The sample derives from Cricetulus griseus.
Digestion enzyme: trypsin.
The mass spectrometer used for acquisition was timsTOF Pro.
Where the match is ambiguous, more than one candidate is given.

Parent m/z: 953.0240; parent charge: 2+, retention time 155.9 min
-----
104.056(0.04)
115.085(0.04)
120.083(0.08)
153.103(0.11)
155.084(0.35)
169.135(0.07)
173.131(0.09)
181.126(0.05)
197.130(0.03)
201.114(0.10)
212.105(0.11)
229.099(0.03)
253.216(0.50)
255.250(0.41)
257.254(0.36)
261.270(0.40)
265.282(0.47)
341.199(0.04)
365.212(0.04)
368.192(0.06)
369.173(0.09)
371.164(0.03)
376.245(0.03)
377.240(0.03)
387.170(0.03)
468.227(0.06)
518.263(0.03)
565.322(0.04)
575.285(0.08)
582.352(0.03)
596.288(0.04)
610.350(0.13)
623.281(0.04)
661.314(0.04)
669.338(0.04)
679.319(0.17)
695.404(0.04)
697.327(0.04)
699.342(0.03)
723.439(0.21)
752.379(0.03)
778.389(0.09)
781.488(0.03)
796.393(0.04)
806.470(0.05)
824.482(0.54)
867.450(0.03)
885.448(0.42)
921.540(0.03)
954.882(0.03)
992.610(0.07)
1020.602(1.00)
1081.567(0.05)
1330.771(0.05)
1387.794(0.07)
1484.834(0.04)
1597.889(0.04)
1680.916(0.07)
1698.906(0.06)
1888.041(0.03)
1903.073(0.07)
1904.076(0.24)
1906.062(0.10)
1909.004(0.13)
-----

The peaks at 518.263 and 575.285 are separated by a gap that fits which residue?
The two peaks differ by 57.022; this matches glycine (G), residue mass 57.021.

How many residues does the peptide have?
17 residues long.

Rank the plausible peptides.
(+304.21)-ASFITPVPGGVGPMTVA, 99%

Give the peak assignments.
1020.602 [b_7] | 824.482 [b_5] | 885.448 [y_10] | 723.439 [b_4] | 610.350 [b_3] | 575.285 [y_6] | 120.083 [imm(F)] | 1387.794 [b_12] | 992.610 [a_7] | 1698.906 [b_15-18] | 368.192 [internal PGGVG] | 1081.567 [y_12] | 806.470 [b_5-18] | 1330.771 [b_11] | 1484.834 [b_13] | 518.263 [y_5] | 387.170 [internal GPMT] | 921.540 [b_6] | 582.352 [a_3]

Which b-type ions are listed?
b3, b4, b5, b6, b7, b11, b12 and b13.

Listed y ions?
y5, y6, y10 and y12.